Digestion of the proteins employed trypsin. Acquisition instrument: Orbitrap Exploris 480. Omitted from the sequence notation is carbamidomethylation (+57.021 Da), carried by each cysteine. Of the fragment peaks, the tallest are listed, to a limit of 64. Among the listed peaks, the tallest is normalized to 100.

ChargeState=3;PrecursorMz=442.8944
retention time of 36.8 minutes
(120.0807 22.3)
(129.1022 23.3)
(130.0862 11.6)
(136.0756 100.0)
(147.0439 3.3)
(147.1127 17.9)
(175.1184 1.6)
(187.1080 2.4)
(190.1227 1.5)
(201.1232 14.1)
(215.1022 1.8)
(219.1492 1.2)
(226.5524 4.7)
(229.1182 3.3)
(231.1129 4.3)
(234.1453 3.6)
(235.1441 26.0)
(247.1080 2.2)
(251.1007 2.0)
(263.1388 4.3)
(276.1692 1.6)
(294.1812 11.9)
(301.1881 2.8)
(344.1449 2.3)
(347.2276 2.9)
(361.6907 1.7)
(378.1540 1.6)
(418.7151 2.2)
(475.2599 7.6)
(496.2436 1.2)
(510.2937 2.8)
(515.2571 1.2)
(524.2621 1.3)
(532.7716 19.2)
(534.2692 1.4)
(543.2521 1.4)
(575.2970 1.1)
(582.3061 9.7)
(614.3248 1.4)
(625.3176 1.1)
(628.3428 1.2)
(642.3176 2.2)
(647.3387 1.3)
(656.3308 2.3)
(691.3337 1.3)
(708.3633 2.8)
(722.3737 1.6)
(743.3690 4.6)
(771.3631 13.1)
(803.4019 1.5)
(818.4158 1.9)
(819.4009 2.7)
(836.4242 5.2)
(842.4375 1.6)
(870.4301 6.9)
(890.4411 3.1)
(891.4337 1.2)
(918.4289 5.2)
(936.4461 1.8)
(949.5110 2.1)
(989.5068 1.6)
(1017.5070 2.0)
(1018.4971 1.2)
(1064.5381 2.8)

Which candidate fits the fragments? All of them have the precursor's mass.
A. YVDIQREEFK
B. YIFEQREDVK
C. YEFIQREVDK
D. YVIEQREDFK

A (YVDIQREEFK). The counts of b and y ions that match are 11 for A, 2 for B, 2 for C and 6 for D.

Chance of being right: 99%
Interpreted peaks: {"120.0807": "F immonium", "129.1022": "y1-H2O", "130.0862": "y1-NH3", "136.0756": "Y immonium", "147.1127": "y1", "187.1080": "internal VD-CO", "201.1232": "internal DI-CO", "215.1022": "internal VD", "229.1182": "internal DI", "235.1441": "a2", "263.1388": "b2", "276.1692": "y2-H2O", "294.1812": "y2", "418.7151": "y6^2+", "475.2599": "y7^2+", "524.2621": "y8-NH3^2+", "532.7716": "y8^2+", "543.2521": "internal QREE", "582.3061": "y9^2+", "691.3337": "y5-NH3", "708.3633": "y5", "818.4158": "y6-H2O", "819.4009": "y6-NH3", "836.4242": "y6", "949.5110": "y7", "1064.5381": "y8"}